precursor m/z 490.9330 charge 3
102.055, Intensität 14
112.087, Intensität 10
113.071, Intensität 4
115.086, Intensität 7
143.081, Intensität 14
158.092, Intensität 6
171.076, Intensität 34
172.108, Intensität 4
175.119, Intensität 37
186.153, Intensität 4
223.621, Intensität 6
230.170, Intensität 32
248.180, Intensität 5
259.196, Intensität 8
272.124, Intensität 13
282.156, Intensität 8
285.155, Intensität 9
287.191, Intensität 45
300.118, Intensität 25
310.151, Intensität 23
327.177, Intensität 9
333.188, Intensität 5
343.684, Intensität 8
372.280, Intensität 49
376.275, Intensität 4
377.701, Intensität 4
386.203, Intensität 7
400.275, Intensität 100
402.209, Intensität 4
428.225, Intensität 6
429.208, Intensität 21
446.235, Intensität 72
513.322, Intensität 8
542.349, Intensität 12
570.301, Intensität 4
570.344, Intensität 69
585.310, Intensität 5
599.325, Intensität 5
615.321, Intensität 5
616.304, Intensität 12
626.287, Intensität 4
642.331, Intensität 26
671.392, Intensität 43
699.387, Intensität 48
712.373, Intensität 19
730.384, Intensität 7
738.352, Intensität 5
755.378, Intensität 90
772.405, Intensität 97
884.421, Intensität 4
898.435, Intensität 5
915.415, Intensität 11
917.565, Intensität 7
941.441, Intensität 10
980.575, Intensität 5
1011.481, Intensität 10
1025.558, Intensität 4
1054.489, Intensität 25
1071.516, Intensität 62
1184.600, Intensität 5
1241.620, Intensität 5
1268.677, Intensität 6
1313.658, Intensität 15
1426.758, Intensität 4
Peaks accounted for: 175.119 y1 +R, 333.188 y3 +GT, 446.235 y4 +P[Oxidation], 223.621 y4²⁺, 772.405 y7 +P[Oxidation]GR, 1071.516 y10 +P[Oxidation]GE, 1184.600 y11 +L, 287.191 b1 +[TMT6plex]-G, 400.275 b2 +L, 513.322 b3 +P[Oxidation], 570.344 b4 +G, 699.387 b5 +E, 1025.558 b8 +P[Oxidation]GR, 158.092 y1-NH3, 428.225 y4-H2O, 429.208 y4-NH3, 585.310 y5-NH3, 642.331 y6-NH3, 755.378 y7-NH3, 377.701 y7-H2O²⁺, 884.421 y8-NH3, 941.441 y9-NH3, 1054.489 y10-NH3, 259.196 a1, 372.280 a2, 542.349 a4, 671.392 a5, 143.081 int P[Oxidation]G-CO, 171.076 int P[Oxidation]G, 272.124 int P[Oxidation]GT, 300.118 int P[Oxidation]GE, 327.177 int P[Oxidation]GR, 626.287 int P[Oxidation]GEP[Oxidation]GR, 102.055 imm(E), 112.087 imm(R-NH3), 230.170 tag ion
Peptide call: [TMT6plex]-GLP[Oxidation]GEP[Oxidation]GRP[Oxidation]GTR (favoured, 75%); or other (outside chance, 25%)
Precursor neutral mass: 1469.777 Da

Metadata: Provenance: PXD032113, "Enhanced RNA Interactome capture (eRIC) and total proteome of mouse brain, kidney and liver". organism=Mus musculus. Ex vivo enhanced RNA interactome capture (eRIC) was used to define the RNA-bound proteomes of mouse brain, kidney and liver, comparing UV-crosslinked organ cryosections with non-crosslinked controls and with the total proteome input. Conditions of this sample: strain: C57BL/6J; genotype: wild type. Digest: trypsin. Instrument for these spectra: Orbitrap Fusion Lumos.